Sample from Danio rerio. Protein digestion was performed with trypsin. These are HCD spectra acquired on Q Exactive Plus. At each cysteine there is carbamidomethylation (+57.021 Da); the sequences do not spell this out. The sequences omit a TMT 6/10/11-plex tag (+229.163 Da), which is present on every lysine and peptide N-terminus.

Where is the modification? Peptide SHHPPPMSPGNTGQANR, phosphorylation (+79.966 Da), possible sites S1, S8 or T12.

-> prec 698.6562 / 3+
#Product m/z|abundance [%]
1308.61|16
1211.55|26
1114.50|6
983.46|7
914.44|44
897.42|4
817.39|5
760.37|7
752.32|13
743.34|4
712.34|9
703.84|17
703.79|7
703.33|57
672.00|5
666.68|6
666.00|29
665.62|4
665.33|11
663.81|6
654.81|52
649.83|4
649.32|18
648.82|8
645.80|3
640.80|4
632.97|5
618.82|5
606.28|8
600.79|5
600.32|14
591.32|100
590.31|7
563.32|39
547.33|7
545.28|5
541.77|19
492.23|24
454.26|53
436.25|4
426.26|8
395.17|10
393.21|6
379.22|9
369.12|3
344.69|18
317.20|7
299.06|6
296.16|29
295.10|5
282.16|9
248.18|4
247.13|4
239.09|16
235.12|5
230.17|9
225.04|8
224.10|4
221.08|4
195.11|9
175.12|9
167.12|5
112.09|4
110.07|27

Take y7 at 760.37, y8 at 817.39 and y9 at 914.44: this evidence fits S8 and not T12. A fit to b3 2+ at 296.16, b2 at 454.26 and b3 at 591.32 is obtained with S8 and not with S1. The site of modification is S8; the peptide is SHHPPPMS[+79.9663]PGNTGQANR.

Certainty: 99%
Peak labels: 110.07 -> imm H, 112.09 -> imm R-NH3, 167.12 -> int PP-CO, 175.12 -> y1, 195.11 -> int PP, 230.17 -> whole tag, 235.12 -> int HP, 296.16 -> b3 2+, 317.20 -> b1, 344.69 -> b4 2+, 393.21 -> b5 2+, 426.26 -> a2, 436.25 -> b2-H2O, 454.26 -> b2, 541.77 -> b8-H3PO4 2+, 545.28 -> y5, 563.32 -> a3, 591.32 -> b3, 606.28 -> y12-H3PO4 2+, 654.81 -> y13-H3PO4 2+, 666.00 -> p-H3PO4 3+, 703.33 -> y14-H3PO4 2+, 703.79 -> y13 2+, 743.34 -> y7-NH3, 752.32 -> y14 2+, 760.37 -> y7, 817.39 -> y8, 897.42 -> y9-NH3, 914.44 -> y9, 983.46 -> y10-H3PO4, 1114.50 -> y11-H3PO4, 1211.55 -> y12-H3PO4, 1308.61 -> y13-H3PO4